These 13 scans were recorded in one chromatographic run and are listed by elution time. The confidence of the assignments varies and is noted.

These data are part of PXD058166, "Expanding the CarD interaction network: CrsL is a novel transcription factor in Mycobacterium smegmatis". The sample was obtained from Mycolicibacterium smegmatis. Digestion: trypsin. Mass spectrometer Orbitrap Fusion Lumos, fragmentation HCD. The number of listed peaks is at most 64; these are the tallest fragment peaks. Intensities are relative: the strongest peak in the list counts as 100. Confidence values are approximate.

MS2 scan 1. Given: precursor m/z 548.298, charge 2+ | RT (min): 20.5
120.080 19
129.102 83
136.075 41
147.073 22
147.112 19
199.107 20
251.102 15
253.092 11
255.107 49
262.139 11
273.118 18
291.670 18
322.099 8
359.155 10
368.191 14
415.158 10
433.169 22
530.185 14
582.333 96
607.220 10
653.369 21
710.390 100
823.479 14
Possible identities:
#1 NGTIGAPPVGGR: 0.90
Calculated mass: 1094.5833 Da | Taxon: Mycolicibacterium smegmatis
Assignments: 710.390 -> y8; 582.333 -> y6; 255.107 -> b3-H2O; 653.369 -> y7; 291.670 -> y6^2; 273.118 -> b3; 368.191 -> b4-H2O; 823.479 -> y9

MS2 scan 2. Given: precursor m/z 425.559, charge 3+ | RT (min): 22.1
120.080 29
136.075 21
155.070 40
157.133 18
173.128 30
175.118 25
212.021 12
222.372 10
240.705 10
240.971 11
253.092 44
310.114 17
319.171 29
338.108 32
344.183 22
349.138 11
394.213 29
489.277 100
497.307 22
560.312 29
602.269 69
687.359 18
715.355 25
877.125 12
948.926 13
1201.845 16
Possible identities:
#1 MRAENLAGLSGR: 0.90
Calculated mass: 1273.6561 Da
Assignments: 489.277 -> y5; 602.269 -> b5; 560.312 -> y6; 319.171 -> y3; 715.355 -> b6; 175.118 -> y1; 687.359 -> a6

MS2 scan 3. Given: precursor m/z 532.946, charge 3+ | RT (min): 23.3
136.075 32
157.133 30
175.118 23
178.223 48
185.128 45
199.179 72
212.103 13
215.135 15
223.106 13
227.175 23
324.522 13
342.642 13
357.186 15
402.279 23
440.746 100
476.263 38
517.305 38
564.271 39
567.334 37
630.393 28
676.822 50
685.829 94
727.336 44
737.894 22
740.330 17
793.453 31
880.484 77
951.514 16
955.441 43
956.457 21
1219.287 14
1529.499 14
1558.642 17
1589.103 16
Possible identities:
#1 LIEASKDLYSSNTR: 0.90
Calculated mass: 1595.8155 Da
Assignments: 685.829 -> y12^2; 199.179 -> a2; 676.822 -> y12-H2O^2; 727.336 -> y6; 955.441 -> y8; 564.271 -> y5; 136.075 -> immonium Y; 175.118 -> y1; 227.175 -> b2
Looks chimeric with: LASYLDKVR (2+), giving 185.128 -> b2; 402.279 -> y3; 517.305 -> y4; 630.393 -> y5; 793.453 -> y6; 880.484 -> y7

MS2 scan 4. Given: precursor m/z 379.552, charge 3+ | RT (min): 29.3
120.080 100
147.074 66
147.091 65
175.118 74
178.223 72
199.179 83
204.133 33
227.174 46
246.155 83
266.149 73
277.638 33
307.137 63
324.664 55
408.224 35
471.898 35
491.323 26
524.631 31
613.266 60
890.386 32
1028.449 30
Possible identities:
#1 ILLALHDDAR: 0.85
Calculated mass: 1135.6350 Da | Taxon: Mycolicibacterium smegmatis
Assignments: 199.179 -> a2; 246.155 -> y2; 175.118 -> y1; 307.137 -> y5^2; 613.266 -> y5; 227.174 -> b2

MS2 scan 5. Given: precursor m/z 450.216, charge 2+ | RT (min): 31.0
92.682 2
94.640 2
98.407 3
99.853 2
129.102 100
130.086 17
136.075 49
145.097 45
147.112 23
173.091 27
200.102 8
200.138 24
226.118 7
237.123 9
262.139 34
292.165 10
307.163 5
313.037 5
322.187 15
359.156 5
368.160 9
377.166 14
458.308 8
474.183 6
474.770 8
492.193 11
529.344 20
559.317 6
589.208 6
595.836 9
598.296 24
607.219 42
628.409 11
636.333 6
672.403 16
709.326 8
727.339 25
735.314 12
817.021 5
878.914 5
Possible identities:
#1 TAEFEFR: 0.50
Assignments: 145.097 -> a2; 173.091 -> b2; 727.339 -> y5; 598.296 -> y4; 322.187 -> y2; 709.326 -> y5-H2O

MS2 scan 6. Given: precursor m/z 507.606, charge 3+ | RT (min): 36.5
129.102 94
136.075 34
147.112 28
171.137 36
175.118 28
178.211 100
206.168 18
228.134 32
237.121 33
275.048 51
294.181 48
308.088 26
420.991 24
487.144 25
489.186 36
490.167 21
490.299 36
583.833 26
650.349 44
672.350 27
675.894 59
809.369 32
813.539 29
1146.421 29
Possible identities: unknown

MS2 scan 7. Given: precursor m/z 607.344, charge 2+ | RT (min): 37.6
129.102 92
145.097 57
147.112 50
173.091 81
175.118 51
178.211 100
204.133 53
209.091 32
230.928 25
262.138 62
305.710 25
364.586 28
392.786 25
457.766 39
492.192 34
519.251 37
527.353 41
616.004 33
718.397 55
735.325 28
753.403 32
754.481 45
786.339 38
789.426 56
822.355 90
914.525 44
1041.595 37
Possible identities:
#1 TAESALNPLIGK: 0.90
Calculated mass: 1212.6714 Da | Taxon: Mycolicibacterium smegmatis
Assignments: 129.102 -> y1-H2O; 173.091 -> b2; 145.097 -> a2; 204.133 -> y2; 147.112 -> y1; 754.481 -> y7; 527.353 -> y5; 1041.595 -> y10

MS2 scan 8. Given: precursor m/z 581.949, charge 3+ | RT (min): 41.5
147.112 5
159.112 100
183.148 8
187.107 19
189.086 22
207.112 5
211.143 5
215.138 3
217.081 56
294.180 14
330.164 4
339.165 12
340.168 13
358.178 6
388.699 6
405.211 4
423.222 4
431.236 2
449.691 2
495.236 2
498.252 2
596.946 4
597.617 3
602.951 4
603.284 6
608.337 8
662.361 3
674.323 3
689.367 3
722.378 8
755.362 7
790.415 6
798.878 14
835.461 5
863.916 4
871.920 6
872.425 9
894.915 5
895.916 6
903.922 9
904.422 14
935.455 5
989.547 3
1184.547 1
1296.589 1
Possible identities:
#1 FSDEEFAKTSWQLR: 0.90
Calculated mass: 1742.8264 Da | Taxon: Mycolicibacterium smegmatis
Assignments: 798.878 -> y13^2; 755.362 -> y12^2; 790.415 -> y6; 207.112 -> a2; 689.367 -> y5; 989.547 -> y8

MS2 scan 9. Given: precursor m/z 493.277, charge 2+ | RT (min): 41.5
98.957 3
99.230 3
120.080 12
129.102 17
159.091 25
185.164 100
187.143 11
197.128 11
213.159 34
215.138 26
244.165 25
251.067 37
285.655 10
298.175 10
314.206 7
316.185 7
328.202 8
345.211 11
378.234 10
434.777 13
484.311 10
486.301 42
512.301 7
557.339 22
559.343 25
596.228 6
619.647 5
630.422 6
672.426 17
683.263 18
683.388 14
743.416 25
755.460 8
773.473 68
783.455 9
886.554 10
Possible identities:
#1 ELWAPITR: 0.75
Assignments: 486.301 -> y4; 215.138 -> a2; 159.091 -> immonium W; 743.416 -> y6; 557.339 -> y5

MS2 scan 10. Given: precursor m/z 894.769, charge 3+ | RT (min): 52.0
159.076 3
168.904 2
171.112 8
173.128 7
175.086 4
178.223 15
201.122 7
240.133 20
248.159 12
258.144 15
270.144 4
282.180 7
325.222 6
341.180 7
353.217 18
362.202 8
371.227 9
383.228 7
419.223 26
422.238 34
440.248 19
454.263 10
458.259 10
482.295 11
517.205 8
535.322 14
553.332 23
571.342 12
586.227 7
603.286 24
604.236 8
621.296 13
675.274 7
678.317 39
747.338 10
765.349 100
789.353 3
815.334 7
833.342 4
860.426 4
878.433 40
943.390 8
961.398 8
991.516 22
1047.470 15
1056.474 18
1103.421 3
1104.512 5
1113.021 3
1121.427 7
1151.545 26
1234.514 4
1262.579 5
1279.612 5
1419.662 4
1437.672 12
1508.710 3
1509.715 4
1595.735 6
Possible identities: no reliable match

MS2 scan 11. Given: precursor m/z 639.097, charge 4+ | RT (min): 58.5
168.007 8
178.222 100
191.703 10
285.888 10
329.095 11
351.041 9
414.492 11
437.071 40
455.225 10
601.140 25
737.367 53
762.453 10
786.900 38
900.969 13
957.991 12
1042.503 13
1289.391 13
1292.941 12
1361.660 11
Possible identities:
#1 LIEGLLDAGVVGFNLEDTVHKEGK: 0.60
Assignments: 737.367 -> y13^2; 786.900 -> y14^2; 1042.503 -> y9; 957.991 -> y18^2

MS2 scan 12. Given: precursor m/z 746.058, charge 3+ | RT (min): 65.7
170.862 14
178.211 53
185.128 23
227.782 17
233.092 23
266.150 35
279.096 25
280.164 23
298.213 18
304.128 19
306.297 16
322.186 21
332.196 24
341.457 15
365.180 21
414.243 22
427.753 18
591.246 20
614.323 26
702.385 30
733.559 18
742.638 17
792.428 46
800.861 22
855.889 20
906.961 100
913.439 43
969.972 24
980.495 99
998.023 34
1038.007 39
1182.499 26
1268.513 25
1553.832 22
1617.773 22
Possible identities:
#1 IAIIDLEGIGDRTFGVEDFR: 0.60
Assignments: 913.439 -> y16^2; 969.972 -> y17^2; 185.128 -> b2; 1553.832 -> b15-H2O; 322.186 -> y2; 298.213 -> b3

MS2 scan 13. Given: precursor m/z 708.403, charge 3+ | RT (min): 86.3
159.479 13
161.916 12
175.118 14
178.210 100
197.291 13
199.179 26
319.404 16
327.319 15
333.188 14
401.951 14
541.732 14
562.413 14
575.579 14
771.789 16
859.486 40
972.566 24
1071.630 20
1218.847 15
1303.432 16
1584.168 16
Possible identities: unknown